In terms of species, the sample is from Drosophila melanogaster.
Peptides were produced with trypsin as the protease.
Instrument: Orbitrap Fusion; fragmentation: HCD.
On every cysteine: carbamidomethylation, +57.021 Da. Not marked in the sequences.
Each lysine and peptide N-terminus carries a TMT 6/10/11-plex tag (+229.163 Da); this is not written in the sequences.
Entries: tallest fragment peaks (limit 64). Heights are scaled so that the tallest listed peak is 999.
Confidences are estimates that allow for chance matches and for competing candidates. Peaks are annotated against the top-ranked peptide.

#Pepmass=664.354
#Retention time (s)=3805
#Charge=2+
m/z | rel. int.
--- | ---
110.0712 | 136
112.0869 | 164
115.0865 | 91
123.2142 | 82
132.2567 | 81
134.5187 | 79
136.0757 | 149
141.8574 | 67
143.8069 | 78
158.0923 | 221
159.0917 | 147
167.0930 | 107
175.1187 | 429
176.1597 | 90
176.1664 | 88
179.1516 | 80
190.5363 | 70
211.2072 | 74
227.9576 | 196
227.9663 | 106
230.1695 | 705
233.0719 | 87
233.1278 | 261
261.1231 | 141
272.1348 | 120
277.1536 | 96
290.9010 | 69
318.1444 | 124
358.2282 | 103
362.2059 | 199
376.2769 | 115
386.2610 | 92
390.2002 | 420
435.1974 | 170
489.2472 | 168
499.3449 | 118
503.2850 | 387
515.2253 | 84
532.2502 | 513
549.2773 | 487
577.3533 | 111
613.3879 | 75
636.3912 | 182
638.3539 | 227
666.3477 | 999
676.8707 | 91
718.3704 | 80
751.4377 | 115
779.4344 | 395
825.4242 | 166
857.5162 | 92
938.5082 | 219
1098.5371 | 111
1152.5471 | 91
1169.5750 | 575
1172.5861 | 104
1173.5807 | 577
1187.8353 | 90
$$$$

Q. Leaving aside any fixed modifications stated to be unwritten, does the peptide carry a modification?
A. No, none.

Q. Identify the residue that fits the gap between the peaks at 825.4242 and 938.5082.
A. Gap of 113.0840 observed, consistent with residue mass 113.0841 for leucine or isoleucine (L/I).

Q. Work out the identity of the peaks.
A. 175.1187 = y1 +R; 549.2773 = y5; 825.4242 = y7 +YI; 938.5082 = y8 +L; 390.2002 = b1 +C; 503.2850 = b2 +L; 666.3477 = b3 +Y; 779.4344 = b4 +I; 158.0923 = y1-NH3; 272.1348 = y3-NH3; 435.1974 = y4-NH3; 532.2502 = y5-NH3; 362.2059 = a1; 638.3539 = a3; 751.4377 = a4; 233.1278 = internal-PY-CO; 261.1231 = internal-PY; 277.1536 = internal-LY; 318.1444 = internal-PYG; 112.0869 = immonium R-NH3; 136.0757 = immonium Y; 230.1695 = intact tag

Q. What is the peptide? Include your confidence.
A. CLYIPYGGR [near certain]

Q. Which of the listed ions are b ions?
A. b1, b2, b3 and b4.

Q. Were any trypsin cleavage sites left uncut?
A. No.

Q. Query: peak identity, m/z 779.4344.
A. m/z 779.4344 is labelled b4, which refers to the first 4 residues (CLYI), charge 1+.